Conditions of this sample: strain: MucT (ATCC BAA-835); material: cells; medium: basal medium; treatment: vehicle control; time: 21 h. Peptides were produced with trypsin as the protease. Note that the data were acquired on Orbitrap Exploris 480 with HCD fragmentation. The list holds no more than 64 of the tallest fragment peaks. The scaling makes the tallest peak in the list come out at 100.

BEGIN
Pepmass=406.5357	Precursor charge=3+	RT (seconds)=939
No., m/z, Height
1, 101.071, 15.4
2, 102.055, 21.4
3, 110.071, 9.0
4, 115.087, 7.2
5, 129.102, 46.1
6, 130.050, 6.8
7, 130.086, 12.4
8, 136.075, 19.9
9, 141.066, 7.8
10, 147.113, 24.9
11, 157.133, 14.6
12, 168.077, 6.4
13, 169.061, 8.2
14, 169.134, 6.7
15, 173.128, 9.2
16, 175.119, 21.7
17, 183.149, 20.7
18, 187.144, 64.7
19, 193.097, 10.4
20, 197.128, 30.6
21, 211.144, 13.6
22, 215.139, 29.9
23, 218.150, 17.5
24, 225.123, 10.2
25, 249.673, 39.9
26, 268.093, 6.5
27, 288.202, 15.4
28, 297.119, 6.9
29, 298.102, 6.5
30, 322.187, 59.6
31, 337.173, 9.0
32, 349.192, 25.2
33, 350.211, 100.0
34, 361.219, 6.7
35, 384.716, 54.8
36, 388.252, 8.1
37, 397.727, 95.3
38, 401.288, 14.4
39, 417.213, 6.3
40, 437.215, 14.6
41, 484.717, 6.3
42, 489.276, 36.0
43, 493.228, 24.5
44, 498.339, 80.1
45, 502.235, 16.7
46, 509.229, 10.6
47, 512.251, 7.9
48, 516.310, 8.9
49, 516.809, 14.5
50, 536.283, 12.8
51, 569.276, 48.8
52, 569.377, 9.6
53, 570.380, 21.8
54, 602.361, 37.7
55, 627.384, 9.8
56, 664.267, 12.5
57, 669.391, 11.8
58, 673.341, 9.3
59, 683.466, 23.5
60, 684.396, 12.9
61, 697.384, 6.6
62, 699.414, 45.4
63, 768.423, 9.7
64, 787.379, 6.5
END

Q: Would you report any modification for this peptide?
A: None to report.

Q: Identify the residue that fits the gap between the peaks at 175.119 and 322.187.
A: Spacing 147.068 -> phenylalanine (F), residue mass 147.068.

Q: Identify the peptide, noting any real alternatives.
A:
#1 TLESNHVDFR, 0.99

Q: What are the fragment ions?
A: 187.144 (a2+); 322.187 (y2+); 197.128 (b2-H2O+); 215.139 (b2+); 493.228 (y8-H2O++); 175.119 (y1+); 102.055 (Imm-E); 502.235 (y8++); 437.215 (y3+); 536.283 (y4+); 673.341 (y5+); 110.071 (Imm-H); 337.173 (y5++); 787.379 (y6+)

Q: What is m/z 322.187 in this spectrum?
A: The annotation at m/z 322.187 is y2+, which stands for the last 2 residues (FR), charge 1+.